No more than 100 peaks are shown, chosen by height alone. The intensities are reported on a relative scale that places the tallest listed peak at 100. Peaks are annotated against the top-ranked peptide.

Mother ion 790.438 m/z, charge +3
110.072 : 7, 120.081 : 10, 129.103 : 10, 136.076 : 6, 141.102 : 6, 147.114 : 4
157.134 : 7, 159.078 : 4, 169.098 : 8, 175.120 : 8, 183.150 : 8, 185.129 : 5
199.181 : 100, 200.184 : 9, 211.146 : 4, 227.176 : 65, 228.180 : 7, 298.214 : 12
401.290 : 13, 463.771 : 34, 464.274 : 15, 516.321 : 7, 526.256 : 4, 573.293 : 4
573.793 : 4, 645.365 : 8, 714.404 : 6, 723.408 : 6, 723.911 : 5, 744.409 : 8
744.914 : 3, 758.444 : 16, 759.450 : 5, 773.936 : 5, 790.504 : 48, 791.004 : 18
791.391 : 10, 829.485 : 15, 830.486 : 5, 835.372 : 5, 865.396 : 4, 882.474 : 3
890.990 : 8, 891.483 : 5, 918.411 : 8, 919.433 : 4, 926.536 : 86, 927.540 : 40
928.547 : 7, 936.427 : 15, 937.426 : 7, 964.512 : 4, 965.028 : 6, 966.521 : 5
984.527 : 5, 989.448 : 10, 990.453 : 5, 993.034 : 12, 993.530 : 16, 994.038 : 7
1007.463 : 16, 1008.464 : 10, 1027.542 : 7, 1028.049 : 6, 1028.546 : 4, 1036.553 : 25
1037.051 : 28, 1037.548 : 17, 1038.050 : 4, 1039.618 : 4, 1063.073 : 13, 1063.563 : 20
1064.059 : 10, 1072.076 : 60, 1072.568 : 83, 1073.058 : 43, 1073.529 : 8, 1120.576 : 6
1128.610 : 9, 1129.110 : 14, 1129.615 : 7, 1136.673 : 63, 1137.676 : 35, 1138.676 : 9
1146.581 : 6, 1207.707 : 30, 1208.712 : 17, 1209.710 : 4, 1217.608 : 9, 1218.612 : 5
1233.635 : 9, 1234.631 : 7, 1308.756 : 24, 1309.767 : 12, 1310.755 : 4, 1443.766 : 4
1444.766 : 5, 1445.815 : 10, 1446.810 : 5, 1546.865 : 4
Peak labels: 110.07 is imm(H); 120.08 is imm(F); 141.10 is int(AP-CO); 157.13 is int(LA-CO); 159.08 is int(AS); 169.10 is int(AP); 175.12 is y1; 183.15 is int(PI-CO); 185.13 is int(LA); 199.18 is a2; 200.18 is a2 iso1; 211.15 is int(PI); 227.18 is b2; 228.18 is b2 iso1; 298.21 is b3; 401.29 is y3; 463.77 is y8^2; 464.27 is y8^2 iso1; 516.32 is y4; 526.26 is int(PALED); 645.37 is y5; 714.40 is y13-H2O^2; 723.41 is y13^2; 723.91 is y13^2 iso1; 758.44 is y6; 759.45 is y6 iso1; 773.94 is y14^2; 829.49 is y7; 830.49 is y7 iso1; 890.99 is y16^2; 926.54 is y8; 927.54 is y8 iso1; 928.55 is y8 iso2; 964.51 is y17^2; 984.53 is y18-NH3^2; 993.03 is y18^2; 993.53 is y18^2 iso1; 994.04 is y18^2 iso2; 1027.54 is y19-H2O^2; 1028.05 is y19-H2O^2 iso1; 1028.55 is y19-H2O^2 iso2; 1036.55 is y19^2; 1037.05 is y19^2 iso1; 1037.55 is y19^2 iso2; 1038.05 is y19^2 iso3; 1039.62 is y9; 1063.07 is y20-H2O^2; 1063.56 is y20-NH3^2; 1064.06 is y20-NH3^2 iso1; 1072.08 is y20^2; 1128.61 is y21^2; 1129.11 is y21^2 iso1; 1129.62 is y21^2 iso2; 1136.67 is y10; 1137.68 is y10 iso1; 1138.68 is y10 iso2; 1207.71 is y11; 1208.71 is y11 iso1; 1209.71 is y11 iso2; 1233.64 is b12; 1234.63 is b12 iso1; 1308.76 is y12; 1309.77 is y12 iso1; 1443.77 is b14; 1444.77 is b14 iso1; 1445.82 is y13; 1446.81 is y13 iso1; 1546.87 is y14
Ranking: {"LLASGFSFTHTAPIPALEDILR": "99%"}
Modified residues: none
Elemental formula: C110H173N27O31
Protein: NAD-dependent epimerase/dehydratase (DVU_2932, Q727C3)
Location: 285-306
Organism: Nitratidesulfovibrio vulgaris
Order not shown by the fragments: S7-F8

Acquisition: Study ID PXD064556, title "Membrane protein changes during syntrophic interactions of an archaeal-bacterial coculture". Organisms in this study: Nitratidesulfovibrio vulgaris str. Hildenborough and Methanococcus maripaludis S2. The sample: material: whole cells; medium: CCMA medium, anaerobic, 37 °C; time: stationary phase. The digesting enzyme was trypsin. MS2 spectra: HCD, acquired on Orbitrap Exploris 480.